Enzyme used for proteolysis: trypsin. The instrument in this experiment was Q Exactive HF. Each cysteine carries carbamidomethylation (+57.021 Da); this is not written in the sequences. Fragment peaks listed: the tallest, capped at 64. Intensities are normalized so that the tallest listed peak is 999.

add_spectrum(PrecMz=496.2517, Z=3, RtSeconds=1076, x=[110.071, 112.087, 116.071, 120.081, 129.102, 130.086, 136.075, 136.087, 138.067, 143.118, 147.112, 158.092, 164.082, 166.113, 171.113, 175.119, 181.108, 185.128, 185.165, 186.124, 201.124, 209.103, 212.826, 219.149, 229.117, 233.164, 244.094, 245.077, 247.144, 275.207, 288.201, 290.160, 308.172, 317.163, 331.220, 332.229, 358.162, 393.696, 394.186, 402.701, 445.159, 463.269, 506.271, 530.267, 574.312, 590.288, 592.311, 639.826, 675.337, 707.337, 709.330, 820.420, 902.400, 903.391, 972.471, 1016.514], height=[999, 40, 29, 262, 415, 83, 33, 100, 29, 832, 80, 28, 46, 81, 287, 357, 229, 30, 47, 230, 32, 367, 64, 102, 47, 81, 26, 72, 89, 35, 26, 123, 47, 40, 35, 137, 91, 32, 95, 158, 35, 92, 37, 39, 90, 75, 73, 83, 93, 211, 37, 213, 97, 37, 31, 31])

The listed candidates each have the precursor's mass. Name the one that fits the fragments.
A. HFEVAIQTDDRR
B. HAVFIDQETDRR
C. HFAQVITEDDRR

B, i.e. HAVFIDQETDRR. b and y ions that find a matching peak: 4 for A, 9 for B and 4 for C.

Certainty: 99%
Interpreted peaks:
imm. H 110.071
imm. R-NH3 112.087
imm. F 120.081
internal AV-CO 143.118
y1-NH3 158.092
y2^2+ 166.113
internal AV 171.113
y1 175.119
a2 181.108
internal ID-CO 201.124
b2 209.103
internal VF-CO 219.149
internal ID 229.117
internal DQ 244.094
internal VF 247.144
b3-H2O 290.160
b3 308.172
y2 331.220
y6-H2O^2+ 393.696
y6-NH3^2+ 394.186
y6^2+ 402.701
y4-NH3 530.267
y9^2+ 590.288
y10^2+ 639.826
y11^2+ 675.337
y7-NH3 902.400